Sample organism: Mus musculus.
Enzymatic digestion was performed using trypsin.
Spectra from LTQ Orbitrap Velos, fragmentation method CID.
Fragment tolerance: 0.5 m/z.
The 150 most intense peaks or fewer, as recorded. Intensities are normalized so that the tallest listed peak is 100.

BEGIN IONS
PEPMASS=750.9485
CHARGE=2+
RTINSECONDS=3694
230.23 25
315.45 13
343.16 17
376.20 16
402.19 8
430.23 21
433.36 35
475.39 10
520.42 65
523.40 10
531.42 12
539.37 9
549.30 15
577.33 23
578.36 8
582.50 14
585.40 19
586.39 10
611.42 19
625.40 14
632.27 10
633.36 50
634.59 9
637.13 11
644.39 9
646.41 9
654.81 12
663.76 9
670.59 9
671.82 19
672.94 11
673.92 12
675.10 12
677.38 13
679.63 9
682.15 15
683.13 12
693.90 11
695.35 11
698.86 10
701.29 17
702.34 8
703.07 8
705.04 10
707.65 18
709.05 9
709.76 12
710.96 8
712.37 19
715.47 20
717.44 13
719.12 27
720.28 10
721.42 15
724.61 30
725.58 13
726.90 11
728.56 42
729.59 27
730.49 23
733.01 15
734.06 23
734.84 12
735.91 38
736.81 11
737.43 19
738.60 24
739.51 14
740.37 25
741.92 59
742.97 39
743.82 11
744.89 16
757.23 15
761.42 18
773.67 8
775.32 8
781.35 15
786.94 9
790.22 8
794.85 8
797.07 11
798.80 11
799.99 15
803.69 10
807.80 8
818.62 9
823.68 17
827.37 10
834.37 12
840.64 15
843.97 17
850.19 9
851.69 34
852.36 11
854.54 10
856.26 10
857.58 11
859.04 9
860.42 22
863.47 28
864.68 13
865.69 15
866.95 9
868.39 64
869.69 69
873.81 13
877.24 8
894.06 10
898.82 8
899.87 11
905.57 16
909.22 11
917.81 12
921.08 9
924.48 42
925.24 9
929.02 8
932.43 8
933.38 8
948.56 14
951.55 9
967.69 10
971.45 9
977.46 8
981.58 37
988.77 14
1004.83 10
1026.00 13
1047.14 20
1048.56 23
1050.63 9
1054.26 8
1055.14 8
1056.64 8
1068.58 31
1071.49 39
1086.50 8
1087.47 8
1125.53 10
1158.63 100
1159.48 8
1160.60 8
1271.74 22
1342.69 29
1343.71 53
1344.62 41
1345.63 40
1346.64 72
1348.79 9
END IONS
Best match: [TMT6plex]-LSFYQLSGK[TMT6plex]
Confidence: 0.99
Formula: C65[13C]8H115N13[15N]2O18
Share of listed intensity explained: 26%
Bonds covered: 8 of 8
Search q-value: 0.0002
Observed mass: 1499.882 Da
Annotated peaks: [(343.16, "b1"), (376.20, "y1"), (402.19, "a2"), (430.23, "b2"), (433.36, "y2"), (520.42, "y3"), (549.30, "a3"), (577.33, "b3"), (578.36, "b3 isotope"), (633.36, "y4"), (740.37, "b4"), (741.92, "parent-H2O++"), (761.42, "y5"), (868.39, "b5"), (924.48, "y6"), (981.58, "b6"), (1068.58, "b7"), (1071.49, "y7"), (1125.53, "b8"), (1158.63, "y8"), (1159.48, "y8 isotope")]